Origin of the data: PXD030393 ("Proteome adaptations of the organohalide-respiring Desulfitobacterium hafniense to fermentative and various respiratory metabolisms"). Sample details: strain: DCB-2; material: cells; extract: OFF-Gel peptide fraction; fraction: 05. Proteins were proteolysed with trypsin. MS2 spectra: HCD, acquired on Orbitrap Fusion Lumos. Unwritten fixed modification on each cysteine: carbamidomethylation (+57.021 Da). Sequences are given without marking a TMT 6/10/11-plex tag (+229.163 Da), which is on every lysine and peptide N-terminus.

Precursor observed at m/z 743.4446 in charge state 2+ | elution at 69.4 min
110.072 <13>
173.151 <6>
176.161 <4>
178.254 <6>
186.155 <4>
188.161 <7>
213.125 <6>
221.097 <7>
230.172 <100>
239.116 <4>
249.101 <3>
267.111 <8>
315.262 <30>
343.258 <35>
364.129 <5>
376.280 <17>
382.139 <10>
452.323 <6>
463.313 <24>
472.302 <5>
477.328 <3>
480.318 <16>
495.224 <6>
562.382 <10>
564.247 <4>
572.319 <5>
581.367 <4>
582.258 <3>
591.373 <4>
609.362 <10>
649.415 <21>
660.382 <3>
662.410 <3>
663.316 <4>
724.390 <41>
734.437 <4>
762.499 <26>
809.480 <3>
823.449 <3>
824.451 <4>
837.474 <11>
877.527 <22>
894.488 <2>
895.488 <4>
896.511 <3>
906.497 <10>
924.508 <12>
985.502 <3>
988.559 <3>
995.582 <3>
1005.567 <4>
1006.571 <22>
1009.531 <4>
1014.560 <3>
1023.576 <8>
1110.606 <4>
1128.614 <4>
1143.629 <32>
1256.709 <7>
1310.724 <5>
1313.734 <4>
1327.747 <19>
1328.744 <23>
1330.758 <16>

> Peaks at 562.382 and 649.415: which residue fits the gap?
The gap comes to 87.033. The residue that fits is serine (S), residue mass 87.032.

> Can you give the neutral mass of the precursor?
The value is 1484.875 Da, the product of (m/z − 1.00728) and 2.

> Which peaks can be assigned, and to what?
376.280 (y1 +K); 463.313 (y2 +S); 562.382 (y3 +V); 649.415 (y4 +S); 762.499 (y5 +L); 877.527 (y6 +D); 1006.571 (y7 +E); 1143.629 (y8 +H); 572.319 (y8^2); 343.258 (b1 +I); 480.318 (b2 +H); 609.362 (b3 +E); 724.390 (b4 +D); 837.474 (b5 +L); 924.508 (b6 +S); 1023.576 (b7 +V); 1110.606 (b8 +S); 988.559 (y7-H2O); 906.497 (b6-H2O); 1005.567 (b7-H2O); 315.262 (a1); 452.323 (a2); 581.367 (a3); 809.480 (a5); 896.511 (a6); 995.582 (a7); 734.437 (precursor-H2O^2); 239.116 (int(HE-CO)); 249.101 (int(HE-H2O)); 267.111 (int(HE)); 364.129 (int(HED-H2O)); 382.139 (int(HED)); 495.224 (int(HEDL)); 110.072 (H immonium); 230.172 (tag ion)

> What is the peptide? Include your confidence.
{"IHEDLSVSK": "99%"}

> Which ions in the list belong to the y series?
y1, y2, y3, y4, y5, y6, y7 and y8.

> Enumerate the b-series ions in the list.
b1, b2, b3, b4, b5, b6, b7 and b8.

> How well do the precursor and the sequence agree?
The expected m/z is 743.4375, making the error +9.6 ppm.

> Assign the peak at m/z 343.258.
Ion: b1. m/z: 343.258. Corresponds to the first residue (I), charge 1+.